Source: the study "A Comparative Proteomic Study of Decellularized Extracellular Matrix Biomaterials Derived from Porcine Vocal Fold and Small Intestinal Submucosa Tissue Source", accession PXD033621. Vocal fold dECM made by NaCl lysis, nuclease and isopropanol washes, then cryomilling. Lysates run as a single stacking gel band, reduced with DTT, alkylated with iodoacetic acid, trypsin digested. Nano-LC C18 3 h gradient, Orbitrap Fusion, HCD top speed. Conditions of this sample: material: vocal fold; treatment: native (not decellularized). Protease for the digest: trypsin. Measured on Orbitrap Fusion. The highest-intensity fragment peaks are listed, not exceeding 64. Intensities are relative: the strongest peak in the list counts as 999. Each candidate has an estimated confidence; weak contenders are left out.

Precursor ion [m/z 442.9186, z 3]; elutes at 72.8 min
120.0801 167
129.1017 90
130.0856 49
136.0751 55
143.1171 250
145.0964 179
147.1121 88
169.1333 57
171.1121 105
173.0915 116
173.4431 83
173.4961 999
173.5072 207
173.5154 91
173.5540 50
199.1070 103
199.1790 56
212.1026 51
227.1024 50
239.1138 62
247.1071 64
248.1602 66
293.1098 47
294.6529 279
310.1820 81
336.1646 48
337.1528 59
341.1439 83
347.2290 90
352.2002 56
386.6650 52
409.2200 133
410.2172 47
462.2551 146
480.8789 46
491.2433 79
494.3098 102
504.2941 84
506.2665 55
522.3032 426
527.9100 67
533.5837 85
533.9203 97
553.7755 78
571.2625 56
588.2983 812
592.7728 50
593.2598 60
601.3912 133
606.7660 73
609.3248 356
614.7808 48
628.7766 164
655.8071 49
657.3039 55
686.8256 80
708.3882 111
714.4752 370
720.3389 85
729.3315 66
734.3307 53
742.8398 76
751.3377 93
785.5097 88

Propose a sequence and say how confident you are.
THLGLPVFN(deam)TVK
Chance of being right: 99%
Lower-ranked matches: none found

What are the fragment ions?
147.1121 y1 +K; 347.2290 y3 +TV; 462.2551 y4 +N(deam); 609.3248 y5 +F; 708.3882 y6 +V; 239.1138 b2 +TH; 352.2002 b3 +L; 409.2200 b4 +G; 522.3032 b5 +L; 310.1820 b6^2 +P; 129.1017 y1-18; 130.0856 y1-17; 504.2941 b5-18; 494.3098 a5; 120.0801 imm(F)